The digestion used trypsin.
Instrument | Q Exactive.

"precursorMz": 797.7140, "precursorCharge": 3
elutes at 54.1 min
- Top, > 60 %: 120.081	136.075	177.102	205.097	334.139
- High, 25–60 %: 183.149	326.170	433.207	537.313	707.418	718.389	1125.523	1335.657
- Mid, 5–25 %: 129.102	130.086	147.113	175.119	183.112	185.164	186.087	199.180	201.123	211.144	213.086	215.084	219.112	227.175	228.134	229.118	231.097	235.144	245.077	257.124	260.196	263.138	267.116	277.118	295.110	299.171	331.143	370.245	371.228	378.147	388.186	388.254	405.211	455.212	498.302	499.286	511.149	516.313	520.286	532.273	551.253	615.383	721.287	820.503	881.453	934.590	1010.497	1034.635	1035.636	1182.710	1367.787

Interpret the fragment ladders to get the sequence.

The precursor, m/z 797.7140 with charge state 3+, has neutral mass 2390.120 Da.

y series | from C-terminus | start H2O + H+ (19.018):
y1 147.113: +128.095 = K
y2 260.196: +113.083 = L/I
y3 388.254: +128.058 = Q
y4 516.313: +128.059 = Q
y5 615.383: +99.070 = V
y6 718.389: +103.006 = C
y7 881.453: +163.064 = Y
y8 1010.497: +129.044 = E
y9 1125.523: +115.026 = D
y11 1335.657: +210.134 = perhaps L/I + P (order unknown)
MH+ minus the last y ion: 1055.47 = an unassigned stretch

The b ladder begins at 1.007 (a proton) and is read from the N-terminus:
b2 205.097: +204.090 = perhaps F + G (order unknown)
b3 334.139: +129.042 = E
b4 433.207: +99.068 = V
b5 532.273: +99.066 = V

From b 532.273, y 1335.657 and the neutral mass: 524.20 = an unassigned stretch

Result: {204.090}EVV{524.20}{210.134}DEYCVQQLK, incomplete where a mass is shown. Each L may be isoleucine.

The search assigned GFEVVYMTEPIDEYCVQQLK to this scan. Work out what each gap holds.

204.090 Da is GF, whose residues add up to 204.090.
524.20 Da is YMTE, whose residues add up to 524.194.
210.134 Da is PI, whose residues add up to 210.137.
Peptide mass: 2390.117 Da (calculated).

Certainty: 99%
Marked peaks: 177.102 is a2, 205.097 is b2, 120.081 is imm F, 334.139 is b3, 136.075 is imm Y, 183.149 is internal PI-CO, 1125.523 is y9, 718.389 is y6, 326.170 is internal PID, 433.207 is b4, 1335.657 is y11, 881.453 is y7, 516.313 is y4, 229.118 is internal EV, 267.116 is internal YM-CO, 615.383 is y5, 263.138 is internal VY, 499.286 is y4-NH3, 211.144 is internal PI, 455.212 is internal EPID, 147.113 is y1, 257.124 is internal QQ, 1010.497 is y8, 201.123 is internal EV-CO, 245.077 is internal DE, 371.228 is y3-NH3, 388.254 is y3, 235.144 is internal VY-CO, 498.302 is y4-H2O, 129.102 is y1-H2O, 511.149 is internal DEYC, 260.196 is y2, 295.110 is internal YM, 331.143 is internal CVQ, 405.211 is a4, 231.097 is internal TE, 532.273 is b5, 370.245 is y3-H2O, 130.086 is y1-NH3, 213.086 is internal TE-H2O, 228.134 is internal VQ, 721.287 is internal PIDEYC, 277.118 is internal FE